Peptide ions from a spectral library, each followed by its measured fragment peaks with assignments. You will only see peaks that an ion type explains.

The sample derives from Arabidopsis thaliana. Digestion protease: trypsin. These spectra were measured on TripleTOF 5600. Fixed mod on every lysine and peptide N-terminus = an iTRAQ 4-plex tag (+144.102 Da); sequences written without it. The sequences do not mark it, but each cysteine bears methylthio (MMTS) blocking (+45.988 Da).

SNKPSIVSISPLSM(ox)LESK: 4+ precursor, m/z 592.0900
mz[291.214]=56 (y1)
mz[378.241]=100 (y2)
mz[458.273]=35 (b6 2+)
mz[489.276]=64 (y3-H2O)
mz[507.292]=83 (y3)
mz[507.807]=41 (b7 2+)
mz[590.381]=29 (a3)
mz[598.857]=21 (b9-H2O 2+)
mz[618.381]=66 (b3)
mz[620.378]=87 (y4)
mz[642.380]=29 (b10-H2O 2+)
mz[784.464]=21 (b5-H2O)
mz[790.980]=28 (b13-H2O 2+)
mz[802.469]=17 (b5)
mz[854.446]=27 (y6)
mz[864.474]=24 (b14-H2O 2+)
mz[887.552]=19 (a6)
mz[915.564]=38 (b6)
mz[1014.608]=23 (b7)
mz[1083.654]=30 (b8-H2O)
mz[1101.646]=24 (b8)
mz[1214.735]=23 (b9)
mz[1301.773]=24 (b10)
mz[1511.925]=47 (b12)
mz[1598.934]=20 (b13)
Probability correct: 99%

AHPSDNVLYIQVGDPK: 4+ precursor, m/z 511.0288
mz[216.145]=6 (b1)
mz[291.215]=38 (y1)
mz[353.208]=13 (b2)
mz[388.263]=100 (y2)
mz[414.162]=5 (int PSDN)
mz[503.298]=7 (y3)
mz[560.326]=17 (y4)
mz[571.282]=8 (b9 2+)
mz[652.314]=8 (b5)
mz[659.386]=13 (y5)
mz[766.369]=36 (b6)
mz[769.426]=4 (y6-H2O)
mz[770.424]=4 (y6-NH3)
mz[837.440]=11 (a7)
mz[865.433]=35 (b7)
mz[978.508]=35 (b8)
Probability correct: 99%

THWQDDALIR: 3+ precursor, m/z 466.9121
mz[218.160]=22 (a1)
mz[271.179]=12 (y2-NH3)
mz[285.148]=12 (b3 2+)
mz[288.199]=23 (y2)
mz[302.096]=10 (int DDA)
mz[355.227]=12 (a2)
mz[383.210]=49 (b2)
mz[461.240]=12 (parent-NH3 3+)
mz[464.206]=14 (b6 2+)
mz[472.320]=55 (y4)
mz[541.298]=10 (a3)
mz[569.294]=15 (b3)
mz[587.352]=48 (y5)
mz[697.352]=23 (b4)
mz[702.379]=100 (y6)
mz[812.374]=14 (b5)
mz[813.406]=37 (y7-NH3)
mz[830.438]=36 (y7)
mz[1016.526]=11 (y8)
Probability correct: 99%

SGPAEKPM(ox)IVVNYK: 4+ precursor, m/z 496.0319
mz[232.137]=12 (b1)
mz[289.162]=8 (b2)
mz[291.210]=57 (y1)
mz[402.246]=10 (int EK)
mz[454.276]=63 (y2)
mz[457.262]=9 (b4)
mz[478.271]=5 (b7 2+)
mz[551.290]=48 (y3-NH3)
mz[558.300]=7 (a5)
mz[568.319]=100 (y3)
mz[586.296]=20 (b5)
mz[608.336]=60 (b9 2+)
mz[650.360]=24 (y4-NH3)
mz[657.870]=45 (b10 2+)
mz[667.386]=93 (y4)
mz[707.406]=14 (b11 2+)
mz[764.424]=8 (b12 2+)
mz[766.459]=8 (y5)
mz[858.484]=72 (b6)
mz[1102.574]=72 (b8)
mz[1151.665]=6 (b9-CH4SO)
mz[1250.724]=5 (b10-CH4SO)
Probability correct: 99%

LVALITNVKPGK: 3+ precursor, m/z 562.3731
mz[284.195]=28 (int VAL)
mz[291.210]=69 (y1)
mz[348.230]=18 (y2)
mz[357.260]=38 (b2)
mz[359.247]=14 (y4 2+)
mz[428.297]=54 (b3)
mz[445.283]=100 (y3)
mz[486.319]=13 (int NVK)
mz[541.392]=28 (b4)
mz[572.870]=18 (y8 2+)
mz[620.918]=28 (b9 2+)
mz[629.416]=14 (y9 2+)
mz[654.469]=15 (b5)
mz[714.456]=25 (y11 2+)
mz[717.489]=30 (y4)
mz[930.594]=12 (y6)
mz[1031.661]=24 (y7)
Probability correct: 99%